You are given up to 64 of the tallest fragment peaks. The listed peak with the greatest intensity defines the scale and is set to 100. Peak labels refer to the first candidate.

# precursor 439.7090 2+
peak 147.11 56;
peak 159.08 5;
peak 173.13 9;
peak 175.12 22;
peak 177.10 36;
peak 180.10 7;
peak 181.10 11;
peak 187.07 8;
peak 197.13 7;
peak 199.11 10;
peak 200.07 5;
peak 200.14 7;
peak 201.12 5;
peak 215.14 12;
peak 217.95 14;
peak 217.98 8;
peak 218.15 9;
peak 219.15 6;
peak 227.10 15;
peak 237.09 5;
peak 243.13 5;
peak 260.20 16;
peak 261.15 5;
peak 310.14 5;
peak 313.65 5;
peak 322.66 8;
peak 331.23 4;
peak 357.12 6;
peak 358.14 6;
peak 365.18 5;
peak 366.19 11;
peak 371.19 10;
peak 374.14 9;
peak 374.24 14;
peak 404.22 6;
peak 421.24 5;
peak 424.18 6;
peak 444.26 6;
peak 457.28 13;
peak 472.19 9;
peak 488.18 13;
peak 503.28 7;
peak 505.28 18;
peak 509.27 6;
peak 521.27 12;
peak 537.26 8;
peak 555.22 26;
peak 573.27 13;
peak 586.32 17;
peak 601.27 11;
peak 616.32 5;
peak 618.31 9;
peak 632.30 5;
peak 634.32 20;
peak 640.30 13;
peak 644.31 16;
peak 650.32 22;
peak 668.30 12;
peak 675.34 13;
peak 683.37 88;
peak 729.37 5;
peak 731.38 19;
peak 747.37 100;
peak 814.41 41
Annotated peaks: y(1)+ +K at 147.11, y(2)+ +I at 260.20, y(3)+ +N at 374.24, y(4)+ +M at 505.28, y(5)+ +E at 634.32, y(6)+ +P at 731.38, y(6)++ at 366.19, b(3)+ +M(+15.99)PE at 374.14, y(5)-H2O+ at 616.32, b(2)-CH4SO+ at 181.10, b(3)-CH4SO+ at 310.14, b(5)-CH4SO+ at 555.22, b(6)-CH4SO+ at 668.30
What it could be: {"M(+15.99)PEMNIK": "possible", "MPEM(+15.99)NIK": "possible"}
Source protein: Neuroblast differentiation-associated protein AHNAK (AHNAK, Q09666)
Taxon: Homo sapiens
Measured neutral mass: 877.403 Da

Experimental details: The sample under study is from Homo sapiens. Sample details: material: cells; extract: streptavidin pull-down of biotinylated proteins. The protease used was trypsin. Tandem mass spectra were obtained on Q Exactive HF. Fragments with a clear isotope pattern were recalculated as singly charged ions.